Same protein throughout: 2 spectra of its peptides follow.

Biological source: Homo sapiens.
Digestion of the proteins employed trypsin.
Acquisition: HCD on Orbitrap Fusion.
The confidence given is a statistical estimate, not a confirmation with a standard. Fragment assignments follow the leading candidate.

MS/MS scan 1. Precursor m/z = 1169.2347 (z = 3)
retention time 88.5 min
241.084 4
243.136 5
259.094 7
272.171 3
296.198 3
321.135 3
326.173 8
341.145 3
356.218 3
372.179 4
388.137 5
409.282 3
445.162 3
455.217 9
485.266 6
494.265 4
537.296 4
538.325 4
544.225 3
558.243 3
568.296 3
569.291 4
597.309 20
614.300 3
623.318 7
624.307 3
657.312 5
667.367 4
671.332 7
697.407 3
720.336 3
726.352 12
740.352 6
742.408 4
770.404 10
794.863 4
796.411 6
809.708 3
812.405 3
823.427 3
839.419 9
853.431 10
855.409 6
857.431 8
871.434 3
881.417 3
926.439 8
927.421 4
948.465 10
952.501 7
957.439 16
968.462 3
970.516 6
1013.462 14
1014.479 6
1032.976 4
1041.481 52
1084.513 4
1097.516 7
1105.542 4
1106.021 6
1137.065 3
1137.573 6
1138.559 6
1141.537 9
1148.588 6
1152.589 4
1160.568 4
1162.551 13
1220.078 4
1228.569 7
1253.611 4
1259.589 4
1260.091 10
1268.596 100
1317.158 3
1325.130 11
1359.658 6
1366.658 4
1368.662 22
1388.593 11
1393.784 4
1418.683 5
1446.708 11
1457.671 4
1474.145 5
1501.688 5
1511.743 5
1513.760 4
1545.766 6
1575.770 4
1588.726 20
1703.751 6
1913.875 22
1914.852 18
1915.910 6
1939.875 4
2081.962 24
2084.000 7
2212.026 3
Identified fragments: y5 = 597.31, y6 = 726.35, y7 = 855.41, y8 = 926.44, y9 = 1013.46, y10 = 1084.51, y11 = 1141.54, y12 = 1228.57, y13 = 1388.59, y14 = 1501.69, y15 = 1588.73, y15^2+ = 794.86, y16 = 1703.75, y18 = 1913.88, y18^2+ = 957.44, y20 = 2081.96, y20^2+ = 1041.48, y21^2+ = 1106.02, y22^2+ = 1162.55, y23^2+ = 1220.08, y24^2+ = 1268.60, y25^2+ = 1325.13, y26^2+ = 1368.66, y28^2+ = 1446.71, y30^2+ = 1575.77, b3 = 356.22, b4 = 485.27, b5 = 614.30, b6 = 671.33, b7 = 770.40, b8 = 857.43, b9 = 970.52, y8-NH3^2+ = 455.22, y20-NH3^2+ = 1032.98, y21-NH3^2+ = 1097.52, y24-H2O^2+ = 1259.59, y24-NH3^2+ = 1260.09, y26-H2O^2+ = 1359.66, b8-H2O = 839.42, b9-H2O = 952.50, a7 = 742.41, int. EE-H2O = 241.08, int. LE = 243.14, int. EE = 259.09, int. LPD = 326.17, int. LEE = 372.18, int. EEE = 388.14, int. EEEG = 445.16, int. PAPLD = 494.27
Call: LLEEEGVSLPDLEPAPLDSLC[Carbamidomethyl]SGASAEEPTSHR
Match probability: 98%

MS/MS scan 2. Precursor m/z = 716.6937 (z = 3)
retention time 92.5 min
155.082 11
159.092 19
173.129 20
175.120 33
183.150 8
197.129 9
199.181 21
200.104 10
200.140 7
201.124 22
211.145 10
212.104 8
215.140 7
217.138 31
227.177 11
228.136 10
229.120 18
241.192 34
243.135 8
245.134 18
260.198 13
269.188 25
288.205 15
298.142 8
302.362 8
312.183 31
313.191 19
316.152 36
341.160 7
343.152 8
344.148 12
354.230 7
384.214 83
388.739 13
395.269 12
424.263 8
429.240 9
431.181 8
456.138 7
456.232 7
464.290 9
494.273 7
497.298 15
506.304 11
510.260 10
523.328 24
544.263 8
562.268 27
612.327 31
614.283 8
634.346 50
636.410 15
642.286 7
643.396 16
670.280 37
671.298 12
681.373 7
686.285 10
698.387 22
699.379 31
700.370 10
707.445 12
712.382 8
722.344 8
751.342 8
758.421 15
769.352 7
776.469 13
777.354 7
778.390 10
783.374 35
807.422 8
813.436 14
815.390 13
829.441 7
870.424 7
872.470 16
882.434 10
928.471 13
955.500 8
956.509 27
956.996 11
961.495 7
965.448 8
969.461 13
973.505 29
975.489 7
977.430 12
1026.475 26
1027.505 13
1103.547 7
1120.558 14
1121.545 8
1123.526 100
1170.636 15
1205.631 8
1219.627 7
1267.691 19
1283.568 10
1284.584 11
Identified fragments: y4 = 510.26, y5 = 670.28, y6 = 783.37, y7 = 969.46, y8 = 1026.48, y9 = 1123.53, y9^2+ = 562.27, y10 = 1283.57, y10^2+ = 642.29, b2 = 200.10, b3 = 313.19, b5 = 523.33, b6 = 636.41, b7 = 707.45, b5-NH3 = 506.30, b8-H2O = 776.47, int. PGW = 341.16, int. ALPL = 395.27, int. PGWIC[Carbamidomethyl] = 614.28, imm. W = 159.09
Call: QALPLLASAC[Carbamidomethyl]PGWIC[Carbamidomethyl]YAEK
Match probability: 98%

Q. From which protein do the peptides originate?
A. Cytosolic iron-sulfur assembly component 3 (CIAO3, Q9H6Q4).

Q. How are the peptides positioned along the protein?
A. QALPLLASACPGWICYAEK (181-199), LLEEEGVSLPDLEPAPLDSLCSGASAEEPTSHR (280-312).

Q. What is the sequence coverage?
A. Of 476 residues, they cover 52 (11%).